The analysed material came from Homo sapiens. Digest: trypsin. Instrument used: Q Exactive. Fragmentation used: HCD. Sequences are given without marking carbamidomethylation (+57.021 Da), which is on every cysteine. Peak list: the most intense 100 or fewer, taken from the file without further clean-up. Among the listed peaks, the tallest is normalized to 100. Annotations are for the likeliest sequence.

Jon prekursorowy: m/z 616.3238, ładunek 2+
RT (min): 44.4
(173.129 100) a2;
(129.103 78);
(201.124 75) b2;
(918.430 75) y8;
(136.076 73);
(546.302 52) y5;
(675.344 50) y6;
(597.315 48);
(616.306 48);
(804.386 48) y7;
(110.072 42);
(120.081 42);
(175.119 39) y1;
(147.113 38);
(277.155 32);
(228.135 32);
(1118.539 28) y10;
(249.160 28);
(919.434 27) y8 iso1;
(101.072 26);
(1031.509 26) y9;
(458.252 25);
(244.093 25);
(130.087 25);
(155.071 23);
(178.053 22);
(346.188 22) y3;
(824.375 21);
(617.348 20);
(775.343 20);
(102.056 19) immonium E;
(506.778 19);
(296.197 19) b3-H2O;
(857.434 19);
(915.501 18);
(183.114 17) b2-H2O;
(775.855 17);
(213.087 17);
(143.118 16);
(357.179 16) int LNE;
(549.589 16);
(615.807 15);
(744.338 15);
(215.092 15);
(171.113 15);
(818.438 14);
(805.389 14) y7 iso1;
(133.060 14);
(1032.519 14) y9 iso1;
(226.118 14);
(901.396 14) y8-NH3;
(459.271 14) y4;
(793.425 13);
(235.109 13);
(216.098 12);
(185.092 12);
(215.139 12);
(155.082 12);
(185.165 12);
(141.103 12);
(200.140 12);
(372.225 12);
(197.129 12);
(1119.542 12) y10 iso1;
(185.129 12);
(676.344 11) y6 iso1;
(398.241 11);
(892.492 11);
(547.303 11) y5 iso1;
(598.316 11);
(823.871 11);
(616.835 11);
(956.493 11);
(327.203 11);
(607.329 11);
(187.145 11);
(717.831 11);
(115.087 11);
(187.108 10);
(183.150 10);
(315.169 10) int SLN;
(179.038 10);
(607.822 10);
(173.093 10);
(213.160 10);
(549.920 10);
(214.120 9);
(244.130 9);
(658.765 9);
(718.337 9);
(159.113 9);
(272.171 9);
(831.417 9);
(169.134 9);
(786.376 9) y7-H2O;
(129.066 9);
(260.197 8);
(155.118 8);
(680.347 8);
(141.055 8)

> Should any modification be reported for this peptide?
No.

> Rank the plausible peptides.
LSLNEESLGNR
Chance of being right: 0.99